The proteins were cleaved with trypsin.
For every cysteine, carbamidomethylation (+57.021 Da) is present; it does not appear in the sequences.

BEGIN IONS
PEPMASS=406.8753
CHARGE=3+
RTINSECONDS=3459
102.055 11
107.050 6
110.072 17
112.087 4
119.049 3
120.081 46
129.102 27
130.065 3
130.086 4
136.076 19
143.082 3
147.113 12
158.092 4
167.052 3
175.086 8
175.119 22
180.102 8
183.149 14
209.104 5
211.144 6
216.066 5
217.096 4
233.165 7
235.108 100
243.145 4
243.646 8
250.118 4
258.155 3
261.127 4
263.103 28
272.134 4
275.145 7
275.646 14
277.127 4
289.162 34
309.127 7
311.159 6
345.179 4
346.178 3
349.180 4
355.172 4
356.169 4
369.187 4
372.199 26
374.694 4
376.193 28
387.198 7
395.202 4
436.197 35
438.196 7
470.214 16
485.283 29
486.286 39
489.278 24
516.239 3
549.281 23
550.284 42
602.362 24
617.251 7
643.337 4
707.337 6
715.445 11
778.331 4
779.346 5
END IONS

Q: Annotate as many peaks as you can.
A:
mz,ion
120.081,immonium F
289.162,y2
376.193,y3
489.278,y4
602.362,y5
175.119,y1
110.072,immonium H
470.214,b4
617.251,b5
309.127,b5²⁺
209.104,b2
356.169,b3
272.134,y2-NH3
158.092,y1-NH3
112.087,immonium R-NH3

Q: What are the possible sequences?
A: HAFNM[+15.9949]LISNR
Reliability: 0.90